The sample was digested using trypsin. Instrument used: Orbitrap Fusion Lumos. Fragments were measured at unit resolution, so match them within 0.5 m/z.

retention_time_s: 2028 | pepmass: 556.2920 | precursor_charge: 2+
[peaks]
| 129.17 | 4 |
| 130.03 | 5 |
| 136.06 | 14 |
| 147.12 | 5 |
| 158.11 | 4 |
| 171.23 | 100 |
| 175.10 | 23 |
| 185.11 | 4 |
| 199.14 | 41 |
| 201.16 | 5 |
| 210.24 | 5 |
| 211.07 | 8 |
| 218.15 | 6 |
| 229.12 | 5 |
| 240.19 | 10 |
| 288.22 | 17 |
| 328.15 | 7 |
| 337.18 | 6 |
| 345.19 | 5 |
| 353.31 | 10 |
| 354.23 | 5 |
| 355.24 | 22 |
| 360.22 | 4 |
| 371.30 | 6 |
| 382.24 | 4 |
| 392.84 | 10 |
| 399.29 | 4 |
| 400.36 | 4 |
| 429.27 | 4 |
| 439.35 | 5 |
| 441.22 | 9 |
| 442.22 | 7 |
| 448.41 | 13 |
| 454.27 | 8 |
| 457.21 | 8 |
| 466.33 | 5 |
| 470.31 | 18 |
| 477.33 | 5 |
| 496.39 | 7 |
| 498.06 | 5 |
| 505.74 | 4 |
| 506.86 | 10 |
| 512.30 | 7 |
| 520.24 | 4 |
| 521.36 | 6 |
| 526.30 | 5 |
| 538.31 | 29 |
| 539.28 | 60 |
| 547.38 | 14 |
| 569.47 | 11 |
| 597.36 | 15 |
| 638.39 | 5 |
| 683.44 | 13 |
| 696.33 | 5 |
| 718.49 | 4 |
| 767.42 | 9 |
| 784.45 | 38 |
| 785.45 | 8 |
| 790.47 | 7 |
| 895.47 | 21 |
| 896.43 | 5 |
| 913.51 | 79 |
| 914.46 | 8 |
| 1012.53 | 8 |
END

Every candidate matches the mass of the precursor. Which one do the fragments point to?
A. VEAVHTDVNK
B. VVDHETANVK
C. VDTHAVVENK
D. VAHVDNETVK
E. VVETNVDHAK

E, sequence VVETNVDHAK.

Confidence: near certain
Peak labels: y1 +K 147.12, y2 +A 218.15, y3 +H 355.24, y4 +D 470.31, y5 +V 569.47, y6 +N 683.44, y7 +T 784.45, y7++ 392.84, y8 +E 913.51, y9 +V 1012.53, y9++ 506.86, b2 +VV 199.14, b3 +E 328.15, b4 +T 429.27, y1-H2O 129.17, y2-NH3 201.16, y3-H2O 337.18, y7-NH3 767.42, y8-H2O 895.47, b5-NH3 526.30, a2 171.23, precursor-H2O++ 547.38, y7 isotope 785.45, y8 isotope 914.46